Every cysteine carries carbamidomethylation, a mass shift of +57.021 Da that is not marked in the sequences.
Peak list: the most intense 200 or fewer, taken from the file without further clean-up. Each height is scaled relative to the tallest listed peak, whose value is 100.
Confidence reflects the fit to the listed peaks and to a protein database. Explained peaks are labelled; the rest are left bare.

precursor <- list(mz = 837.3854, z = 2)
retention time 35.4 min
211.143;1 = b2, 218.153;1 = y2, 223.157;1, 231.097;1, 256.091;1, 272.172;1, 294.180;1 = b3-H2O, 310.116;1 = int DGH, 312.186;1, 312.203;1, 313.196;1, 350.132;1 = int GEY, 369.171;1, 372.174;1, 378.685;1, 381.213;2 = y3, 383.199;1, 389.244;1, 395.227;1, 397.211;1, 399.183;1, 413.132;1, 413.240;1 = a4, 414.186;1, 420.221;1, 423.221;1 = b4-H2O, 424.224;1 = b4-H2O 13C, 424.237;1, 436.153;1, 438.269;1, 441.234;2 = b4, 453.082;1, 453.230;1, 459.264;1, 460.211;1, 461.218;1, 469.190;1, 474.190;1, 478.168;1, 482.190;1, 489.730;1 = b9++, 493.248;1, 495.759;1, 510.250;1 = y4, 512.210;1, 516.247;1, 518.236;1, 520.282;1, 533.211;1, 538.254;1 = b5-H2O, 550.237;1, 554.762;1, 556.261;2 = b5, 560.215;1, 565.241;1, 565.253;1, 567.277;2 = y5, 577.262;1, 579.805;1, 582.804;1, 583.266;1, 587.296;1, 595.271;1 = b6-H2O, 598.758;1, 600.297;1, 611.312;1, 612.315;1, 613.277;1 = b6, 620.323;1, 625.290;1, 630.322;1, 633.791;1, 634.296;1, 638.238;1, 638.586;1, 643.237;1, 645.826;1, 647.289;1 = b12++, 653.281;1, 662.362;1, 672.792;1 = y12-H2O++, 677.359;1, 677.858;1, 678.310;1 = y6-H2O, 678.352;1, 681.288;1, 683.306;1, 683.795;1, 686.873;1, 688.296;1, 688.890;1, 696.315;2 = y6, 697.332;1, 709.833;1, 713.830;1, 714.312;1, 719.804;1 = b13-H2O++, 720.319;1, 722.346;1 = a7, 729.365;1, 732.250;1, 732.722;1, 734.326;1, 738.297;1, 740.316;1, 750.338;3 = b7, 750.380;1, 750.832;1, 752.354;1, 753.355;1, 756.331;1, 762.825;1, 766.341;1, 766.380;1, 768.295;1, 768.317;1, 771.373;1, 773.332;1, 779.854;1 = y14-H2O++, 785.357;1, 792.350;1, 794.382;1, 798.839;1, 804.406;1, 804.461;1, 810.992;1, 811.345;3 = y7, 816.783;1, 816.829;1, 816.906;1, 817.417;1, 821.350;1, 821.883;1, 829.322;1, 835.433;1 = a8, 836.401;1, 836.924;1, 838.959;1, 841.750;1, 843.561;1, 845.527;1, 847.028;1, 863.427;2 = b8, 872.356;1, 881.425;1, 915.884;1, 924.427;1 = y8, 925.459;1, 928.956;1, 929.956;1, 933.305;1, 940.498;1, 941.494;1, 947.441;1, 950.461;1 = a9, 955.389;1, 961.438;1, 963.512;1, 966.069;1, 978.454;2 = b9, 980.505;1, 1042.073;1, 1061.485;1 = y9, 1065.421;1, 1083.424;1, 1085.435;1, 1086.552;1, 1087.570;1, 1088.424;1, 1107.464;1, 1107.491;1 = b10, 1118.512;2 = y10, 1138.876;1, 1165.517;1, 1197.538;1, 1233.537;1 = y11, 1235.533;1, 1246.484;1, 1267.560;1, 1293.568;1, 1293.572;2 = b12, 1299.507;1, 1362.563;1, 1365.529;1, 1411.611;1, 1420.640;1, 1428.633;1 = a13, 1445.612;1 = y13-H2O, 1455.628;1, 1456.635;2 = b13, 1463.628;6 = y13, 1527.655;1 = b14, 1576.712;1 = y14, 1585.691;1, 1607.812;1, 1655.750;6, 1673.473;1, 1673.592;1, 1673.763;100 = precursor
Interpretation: PLTEDGHIDEGEYAK (0.99)
Formula: C72H108N18O28 | Bond coverage: 13 of 14 | Protein match: Uncharacterized protein (CCNA_01520, A0A0H3C9L7) | Organism: Caulobacter vibrioides | Precursor neutral mass: 1672.756 Da | Specificity: one end was not made by the enzyme | Residues the ladder does not order: T3-E4

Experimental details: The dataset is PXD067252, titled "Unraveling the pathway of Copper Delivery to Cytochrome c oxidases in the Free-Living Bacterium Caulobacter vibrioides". In terms of species, the sample is from Caulobacter vibrioides NA1000. The sample: strain: NA1000; material: whole cells. Digestion of the proteins employed trypsin. These spectra were measured on timsTOF Pro.